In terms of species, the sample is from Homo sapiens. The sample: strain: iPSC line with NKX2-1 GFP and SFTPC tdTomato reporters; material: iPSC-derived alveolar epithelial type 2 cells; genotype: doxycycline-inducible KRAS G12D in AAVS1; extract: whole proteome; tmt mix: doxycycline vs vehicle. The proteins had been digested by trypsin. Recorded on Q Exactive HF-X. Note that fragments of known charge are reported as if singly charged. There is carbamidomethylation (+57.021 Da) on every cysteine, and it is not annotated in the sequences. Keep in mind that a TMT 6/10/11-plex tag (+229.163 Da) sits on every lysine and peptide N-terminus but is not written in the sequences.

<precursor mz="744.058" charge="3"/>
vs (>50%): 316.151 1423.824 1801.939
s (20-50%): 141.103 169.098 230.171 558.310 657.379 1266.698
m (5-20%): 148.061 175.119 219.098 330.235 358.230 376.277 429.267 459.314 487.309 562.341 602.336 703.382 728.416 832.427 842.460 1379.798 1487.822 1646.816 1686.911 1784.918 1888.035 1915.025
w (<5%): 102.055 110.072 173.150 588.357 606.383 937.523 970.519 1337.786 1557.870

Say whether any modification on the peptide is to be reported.
Negative.

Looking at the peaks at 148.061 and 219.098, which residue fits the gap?
gap=71.037; residue=alanine (A); residue mass=71.037

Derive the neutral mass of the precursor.
2229.152 Da = 3 × (m/z − 1.00728).

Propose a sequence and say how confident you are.
* QAEVANQETKEDLPAE - confident

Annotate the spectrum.
148.061 -> y1+, 219.098 -> y2+, 316.151 -> y3+, 358.230 -> b1+, 429.267 -> b2+, 558.310 -> b3+, 657.379 -> b4+, 728.416 -> b5+, 842.460 -> b6+, 970.519 -> b7+, 1557.870 -> b10+, 1686.911 -> b11+, 1801.939 -> b12+, 1915.025 -> b13+, 1784.918 -> b12-NH3+, 330.235 -> a1+, 141.103 -> int(PA-CO), 169.098 -> int(PA), 459.314 -> int(TK), 487.309 -> int(KE), 588.357 -> int(ETK), 602.336 -> int(KED), 703.382 -> int(TKED), 102.055 -> imm E, 230.171 -> intact tag

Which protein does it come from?
Non-histone chromosomal protein HMG-14 (HMGN1, P05114), residues 62 to 77.

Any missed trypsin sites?
1, located after K10.